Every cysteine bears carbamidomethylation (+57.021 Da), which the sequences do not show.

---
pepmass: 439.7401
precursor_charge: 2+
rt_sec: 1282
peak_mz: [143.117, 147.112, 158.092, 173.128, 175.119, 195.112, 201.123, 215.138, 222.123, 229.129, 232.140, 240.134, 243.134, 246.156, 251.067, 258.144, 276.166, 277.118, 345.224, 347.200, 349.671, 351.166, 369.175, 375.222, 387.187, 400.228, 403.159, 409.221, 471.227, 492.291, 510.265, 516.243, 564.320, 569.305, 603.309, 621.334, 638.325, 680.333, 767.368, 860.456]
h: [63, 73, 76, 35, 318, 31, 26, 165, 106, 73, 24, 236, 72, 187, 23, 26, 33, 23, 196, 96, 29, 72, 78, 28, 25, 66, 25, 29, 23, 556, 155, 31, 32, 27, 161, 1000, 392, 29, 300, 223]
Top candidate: EKEFVAR (99%)
Modifications: none
Formula: C39H63N11O12
Monoisotopic mass: 877.4658 Da
Error: -0.1 ppm
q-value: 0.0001
Species: Homo sapiens
Residues whose order the peaks leave open: none
Peaks accounted for:
  175.12 y1 +R
  246.16 y2 +A
  345.22 y3 +V
  492.29 y4 +F
  621.33 y5 +E
  375.22 y6^2+ +K
  258.14 b2 +EK
  387.19 b3 +E
  158.09 y1-NH3
  229.13 y2-NH3
  240.13 b2-H2O
  369.18 b3-H2O
  516.24 b4-H2O
  277.12 int(EF)

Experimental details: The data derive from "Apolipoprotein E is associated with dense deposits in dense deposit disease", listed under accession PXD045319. The sample was taken from Homo sapiens. Sample conditions: material: laser-microdissected glomeruli (FFPE kidney biopsy); clinical group: dense deposit disease. Proteins were cut into peptides with trypsin.